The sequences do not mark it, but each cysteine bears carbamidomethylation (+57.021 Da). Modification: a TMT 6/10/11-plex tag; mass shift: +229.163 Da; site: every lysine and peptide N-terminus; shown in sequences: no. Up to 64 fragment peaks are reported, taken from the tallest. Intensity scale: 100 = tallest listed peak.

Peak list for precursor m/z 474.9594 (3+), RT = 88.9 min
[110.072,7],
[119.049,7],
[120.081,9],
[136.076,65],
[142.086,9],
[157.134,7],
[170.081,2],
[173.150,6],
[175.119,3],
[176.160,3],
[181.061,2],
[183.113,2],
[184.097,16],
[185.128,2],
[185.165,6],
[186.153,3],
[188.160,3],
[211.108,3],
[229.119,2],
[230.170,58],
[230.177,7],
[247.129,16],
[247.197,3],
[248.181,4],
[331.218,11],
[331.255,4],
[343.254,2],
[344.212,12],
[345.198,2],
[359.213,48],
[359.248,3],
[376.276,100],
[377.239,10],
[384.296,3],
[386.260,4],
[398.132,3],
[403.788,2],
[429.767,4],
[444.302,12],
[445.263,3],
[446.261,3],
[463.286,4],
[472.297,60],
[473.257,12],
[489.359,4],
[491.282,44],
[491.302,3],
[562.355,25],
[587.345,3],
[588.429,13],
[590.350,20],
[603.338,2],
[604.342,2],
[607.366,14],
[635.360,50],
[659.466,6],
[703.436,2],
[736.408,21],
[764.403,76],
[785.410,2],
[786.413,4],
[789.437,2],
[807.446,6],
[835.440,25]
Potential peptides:
1. ELYEALVK: near certain, 98%
PTMs: only the fixed ones
Theoretical neutral mass: 1421.8536 Da
Cleavages seen: 6 of 7
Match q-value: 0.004
From protein: 2-hydroxyacylsphingosine 1-beta-galactosyltransferase (UGT8, Q16880)
Position in protein: 408-415
Order not shown by the fragments: L6-V7
Peak labels: 376.276 is y1, 588.429 is y3, 659.466 is y4, 359.213 is b1, 472.297 is b2, 635.360 is b3, 764.403 is b4, 835.440 is b5, 359.248 is y1-NH3, 331.218 is a1, 444.302 is a2, 607.366 is a3, 736.408 is a4, 807.446 is a5, 157.134 is int AL-CO, 185.128 is int AL, 136.076 is imm Y, 230.170 is whole tag

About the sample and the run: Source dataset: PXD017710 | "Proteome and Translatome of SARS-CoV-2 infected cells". The specimen is from Homo sapiens. Sample conditions: run type: fraction series; material: cells; fraction: 4. The enzyme used for digestion was trypsin. Note that the data were acquired on Q Exactive HF with HCD fragmentation.